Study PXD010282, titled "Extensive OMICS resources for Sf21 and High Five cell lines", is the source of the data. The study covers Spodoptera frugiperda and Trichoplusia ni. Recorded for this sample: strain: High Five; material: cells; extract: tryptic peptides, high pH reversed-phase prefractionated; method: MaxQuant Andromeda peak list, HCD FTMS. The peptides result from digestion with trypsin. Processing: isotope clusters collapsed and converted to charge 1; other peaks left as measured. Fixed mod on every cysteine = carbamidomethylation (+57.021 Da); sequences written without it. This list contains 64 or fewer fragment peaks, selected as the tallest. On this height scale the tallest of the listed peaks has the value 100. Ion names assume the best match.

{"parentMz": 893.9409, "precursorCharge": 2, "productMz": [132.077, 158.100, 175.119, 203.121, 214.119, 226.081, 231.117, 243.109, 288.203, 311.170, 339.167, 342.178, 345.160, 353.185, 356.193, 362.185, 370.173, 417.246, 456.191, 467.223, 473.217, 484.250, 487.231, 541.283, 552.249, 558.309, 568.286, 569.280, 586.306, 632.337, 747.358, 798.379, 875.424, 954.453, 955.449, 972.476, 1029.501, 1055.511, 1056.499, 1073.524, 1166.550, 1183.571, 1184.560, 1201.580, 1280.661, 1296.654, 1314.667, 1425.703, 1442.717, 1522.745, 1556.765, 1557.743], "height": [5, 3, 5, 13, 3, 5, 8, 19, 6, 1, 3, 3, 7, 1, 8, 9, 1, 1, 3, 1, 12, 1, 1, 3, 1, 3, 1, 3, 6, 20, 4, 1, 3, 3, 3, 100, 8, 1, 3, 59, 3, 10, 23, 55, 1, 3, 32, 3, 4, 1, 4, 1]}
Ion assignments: {"y1": 175.119, "a2": 203.121, "internal-VN": 214.119, "b2": 231.117, "internal-NQ": 243.109, "y2": 288.203, "internal-VNQ": 342.178, "b3": 345.160, "internal-NQL": 356.193, "y3": 417.246, "b4-NH3": 456.191, "b4": 473.217, "internal-NQLQ": 484.250, "a5": 558.309, "b5-H2O": 568.286, "b5-NH3": 569.280, "b5": 586.306, "y5": 632.337, "y6": 747.358, "b7-NH3": 798.379, "y7": 875.424, "y8-NH3": 955.449, "y8": 972.476, "y9-H2O": 1055.511, "y9-NH3": 1056.499, "y9": 1073.524, "y10-H2O": 1183.571, "y10-NH3": 1184.560, "y10": 1201.580, "y11-H2O": 1296.654, "y11": 1314.667, "y12-NH3": 1425.703, "y12": 1442.717, "y13": 1556.765}
Suggested sequence: MVNQLQTPQDSQELR (secure)
Error: -0.4 ppm
Backbone bonds with an ion: 12 of 14
Species: Trichoplusia ni
Neutral mass: 1785.867 Da
Order not fixed by the main ion series: M1-V2, S11-Q12